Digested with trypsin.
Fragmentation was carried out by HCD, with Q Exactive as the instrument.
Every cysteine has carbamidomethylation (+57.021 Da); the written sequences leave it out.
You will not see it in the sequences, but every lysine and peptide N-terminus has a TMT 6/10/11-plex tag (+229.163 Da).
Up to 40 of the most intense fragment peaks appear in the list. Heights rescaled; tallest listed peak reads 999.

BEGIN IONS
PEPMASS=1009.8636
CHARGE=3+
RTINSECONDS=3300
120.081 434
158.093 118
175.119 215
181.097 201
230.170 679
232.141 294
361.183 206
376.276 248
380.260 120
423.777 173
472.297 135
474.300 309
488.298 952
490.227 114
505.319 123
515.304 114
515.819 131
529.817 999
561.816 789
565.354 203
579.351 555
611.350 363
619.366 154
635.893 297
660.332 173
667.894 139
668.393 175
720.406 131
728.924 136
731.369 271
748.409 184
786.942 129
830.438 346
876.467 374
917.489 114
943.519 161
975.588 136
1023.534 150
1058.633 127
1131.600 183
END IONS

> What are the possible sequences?
- KTASEM[+15.9949]VLADDNFSTIVAAVEEGR [99%]

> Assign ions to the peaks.
m/z 120.081: immonium F
m/z 158.093: y1-17
m/z 175.119: y1
m/z 181.097: y3(2+)
m/z 230.170: tag ion
m/z 232.141: y2
m/z 361.183: y3
m/z 380.260: b3(2+)
m/z 423.777: b4(2+)
m/z 488.298: b5(2+)
m/z 490.227: y4
m/z 561.816: b6(2+)
m/z 611.350: b7(2+)
m/z 660.332: y6
m/z 667.894: b8(2+)
m/z 668.393: b8(2+) iso1
m/z 731.369: y7
m/z 830.438: y8
m/z 943.519: y9
m/z 975.588: b5
m/z 1058.633: b6-64
m/z 1131.600: y11

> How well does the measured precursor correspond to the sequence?
The error is +1.8 ppm relative to the theoretical m/z of 1009.8618.

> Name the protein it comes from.
Sarcoplasmic/endoplasmic reticulum calcium ATPase 1 (Atp2a1, Q8R429), residues 728 to 751; the same sequence is also encoded elsewhere (other genes: 1).

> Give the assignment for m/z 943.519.
The identity of the m/z 943.519 peak is y9: the last 9 residues (IVAAVEEGR), charge 1+.

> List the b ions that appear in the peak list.
b3, b4, b5, b6, b7 and b8.